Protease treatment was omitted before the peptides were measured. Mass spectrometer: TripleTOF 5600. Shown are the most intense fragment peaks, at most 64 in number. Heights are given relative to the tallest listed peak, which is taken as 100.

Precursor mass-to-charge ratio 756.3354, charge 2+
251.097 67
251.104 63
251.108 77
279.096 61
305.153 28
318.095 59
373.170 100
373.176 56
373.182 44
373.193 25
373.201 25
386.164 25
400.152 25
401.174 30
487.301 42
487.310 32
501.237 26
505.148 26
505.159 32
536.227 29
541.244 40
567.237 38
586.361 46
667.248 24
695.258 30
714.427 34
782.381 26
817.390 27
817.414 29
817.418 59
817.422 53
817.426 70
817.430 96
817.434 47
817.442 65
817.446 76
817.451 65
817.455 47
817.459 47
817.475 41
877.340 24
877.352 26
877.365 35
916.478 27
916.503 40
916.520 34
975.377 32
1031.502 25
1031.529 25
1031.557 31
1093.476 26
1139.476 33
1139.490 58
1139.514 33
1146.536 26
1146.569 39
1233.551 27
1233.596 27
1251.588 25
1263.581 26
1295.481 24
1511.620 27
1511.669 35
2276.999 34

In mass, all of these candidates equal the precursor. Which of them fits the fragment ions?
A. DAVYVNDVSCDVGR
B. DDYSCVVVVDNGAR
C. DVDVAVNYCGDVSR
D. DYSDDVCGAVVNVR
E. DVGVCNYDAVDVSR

Option D. Compare the matched b and y ions: 0 for A, 1 for B, 0 for C, 10 for D and 0 for E.

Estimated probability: 0.90
Peak assignments: y4 (487.301); y5 (586.361); y7 (714.427); y8 (817.434); y9 (916.503); y10 (1031.529); y11 (1146.569); y12 (1233.596); b2 (279.096); b6 (695.258); a2 (251.104)